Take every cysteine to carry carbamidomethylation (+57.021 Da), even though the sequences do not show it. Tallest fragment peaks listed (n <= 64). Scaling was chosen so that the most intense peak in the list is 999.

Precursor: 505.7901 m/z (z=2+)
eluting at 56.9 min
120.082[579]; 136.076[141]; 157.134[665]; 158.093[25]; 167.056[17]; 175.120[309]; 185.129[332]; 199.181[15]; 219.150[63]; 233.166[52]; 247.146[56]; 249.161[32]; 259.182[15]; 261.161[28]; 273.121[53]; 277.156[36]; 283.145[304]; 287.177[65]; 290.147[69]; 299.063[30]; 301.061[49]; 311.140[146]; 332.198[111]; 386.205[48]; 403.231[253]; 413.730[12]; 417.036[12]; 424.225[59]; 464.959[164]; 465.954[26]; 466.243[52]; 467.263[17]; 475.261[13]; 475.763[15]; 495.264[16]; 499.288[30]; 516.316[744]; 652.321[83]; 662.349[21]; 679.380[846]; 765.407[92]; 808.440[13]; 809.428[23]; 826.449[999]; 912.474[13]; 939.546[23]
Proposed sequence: ALFYLLDR
ID confidence: 99%
Modifications: none
Matched intensity: 88%
Bonds covered: 6 of 7
Organism: Homo sapiens
Observed mass: 1009.566 Da
Residues the ladder does not order: A1-L2
Peak annotations:
m/z 120.082: immonium F
m/z 136.076: immonium Y
m/z 157.134: a2
m/z 158.093: y1-NH3
m/z 175.120: y1
m/z 185.129: b2
m/z 233.166: int LF-CO
m/z 249.161: int YL-CO
m/z 261.161: int LF
m/z 273.121: y2-NH3
m/z 277.156: int YL
m/z 283.145: int FY-CO
m/z 290.147: y2
m/z 311.140: int FY
m/z 332.198: b3
m/z 386.205: y3-NH3
m/z 403.231: y3
m/z 413.730: y6++
m/z 424.225: int LFY
m/z 495.264: b4
m/z 499.288: y4-NH3
m/z 516.316: y4
m/z 662.349: y5-NH3
m/z 679.380: y5
m/z 808.440: y6-H2O
m/z 809.428: y6-NH3
m/z 826.449: y6

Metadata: Species: Homo sapiens. MS/MS fragmentation: HCD.